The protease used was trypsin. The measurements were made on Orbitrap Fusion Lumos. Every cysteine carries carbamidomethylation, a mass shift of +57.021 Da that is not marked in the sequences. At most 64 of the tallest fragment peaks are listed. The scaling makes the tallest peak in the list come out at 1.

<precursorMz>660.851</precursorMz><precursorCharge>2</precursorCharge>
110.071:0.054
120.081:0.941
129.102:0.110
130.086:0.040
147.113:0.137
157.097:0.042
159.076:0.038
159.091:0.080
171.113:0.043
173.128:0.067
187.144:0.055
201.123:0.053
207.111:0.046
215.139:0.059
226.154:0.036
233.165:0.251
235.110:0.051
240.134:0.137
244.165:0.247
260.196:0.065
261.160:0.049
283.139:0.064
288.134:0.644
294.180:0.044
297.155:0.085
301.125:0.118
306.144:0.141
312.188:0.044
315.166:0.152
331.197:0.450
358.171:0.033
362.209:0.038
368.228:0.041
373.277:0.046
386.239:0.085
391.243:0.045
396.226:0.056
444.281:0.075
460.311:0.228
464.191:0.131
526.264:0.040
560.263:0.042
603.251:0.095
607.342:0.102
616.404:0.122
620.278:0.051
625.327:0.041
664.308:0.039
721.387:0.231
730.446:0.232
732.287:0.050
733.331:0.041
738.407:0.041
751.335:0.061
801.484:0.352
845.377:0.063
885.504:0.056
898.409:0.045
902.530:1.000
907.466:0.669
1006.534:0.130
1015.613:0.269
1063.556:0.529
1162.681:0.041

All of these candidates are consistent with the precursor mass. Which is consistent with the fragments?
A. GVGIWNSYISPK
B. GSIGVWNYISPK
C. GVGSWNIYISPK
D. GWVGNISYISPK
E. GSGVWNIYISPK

B. The number of matched b and y ions is 6 for A, 10 for B, 6 for C, 5 for D and 5 for E.

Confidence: 0.99
Fragment ions: {"147.11": "y1", "244.17": "y2", "331.20": "y3", "444.28": "y4", "607.34": "y5", "721.39": "y6", "907.47": "y7", "1006.53": "y8", "1063.56": "y9", "315.17": "b4", "129.10": "y1-18", "130.09": "y1-17", "226.15": "y2-18", "240.13": "b3-18", "297.16": "b4-18", "396.23": "b5-18", "464.19": "WNY internal", "159.09": "immonium W"}